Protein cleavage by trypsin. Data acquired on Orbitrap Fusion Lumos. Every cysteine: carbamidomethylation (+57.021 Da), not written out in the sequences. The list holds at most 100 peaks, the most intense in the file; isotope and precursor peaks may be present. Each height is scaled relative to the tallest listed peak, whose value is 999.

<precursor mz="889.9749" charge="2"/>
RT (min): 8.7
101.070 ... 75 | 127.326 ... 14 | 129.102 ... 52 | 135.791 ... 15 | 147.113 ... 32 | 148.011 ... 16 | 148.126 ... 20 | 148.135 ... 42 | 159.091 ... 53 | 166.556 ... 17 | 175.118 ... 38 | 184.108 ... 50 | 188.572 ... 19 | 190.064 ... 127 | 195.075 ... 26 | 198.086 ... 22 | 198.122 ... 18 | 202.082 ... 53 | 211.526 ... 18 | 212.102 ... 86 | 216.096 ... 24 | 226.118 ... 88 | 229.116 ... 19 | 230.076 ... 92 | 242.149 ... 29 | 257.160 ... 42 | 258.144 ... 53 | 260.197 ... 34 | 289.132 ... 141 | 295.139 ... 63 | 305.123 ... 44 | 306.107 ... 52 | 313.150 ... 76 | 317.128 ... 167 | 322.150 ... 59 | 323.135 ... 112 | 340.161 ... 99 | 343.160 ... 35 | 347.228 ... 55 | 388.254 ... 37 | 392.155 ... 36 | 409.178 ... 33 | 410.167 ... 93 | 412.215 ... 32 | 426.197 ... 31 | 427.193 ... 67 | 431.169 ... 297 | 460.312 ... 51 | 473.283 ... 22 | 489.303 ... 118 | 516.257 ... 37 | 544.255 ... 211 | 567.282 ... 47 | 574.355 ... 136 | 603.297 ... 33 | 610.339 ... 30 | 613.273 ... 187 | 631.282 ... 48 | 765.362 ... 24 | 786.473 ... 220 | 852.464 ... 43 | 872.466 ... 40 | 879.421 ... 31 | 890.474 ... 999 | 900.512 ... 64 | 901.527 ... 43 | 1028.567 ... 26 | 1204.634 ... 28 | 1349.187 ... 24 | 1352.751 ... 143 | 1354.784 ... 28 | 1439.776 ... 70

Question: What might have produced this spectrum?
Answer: {"NPQSPNLQNPTVTLQK": "99%"}

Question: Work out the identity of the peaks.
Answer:
Imm-Q 101.070
y1-H2O 129.102
y1 147.113
a2 184.108
b2-NH3 195.075
b2 212.102
y2-H2O 257.160
y2-NH3 258.144
int PQS-H2O 295.139
int PQS 313.150
b3-H2O 322.150
b3-NH3 323.135
b3 340.161
y3 388.254
b4-H2O 409.178
b4-NH3 410.167
b4 427.193
y4 489.303
y7 786.473
y8 900.512
y9 1028.567
y12 1352.751
y13 1439.776

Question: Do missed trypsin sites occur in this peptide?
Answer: Missed sites: 0.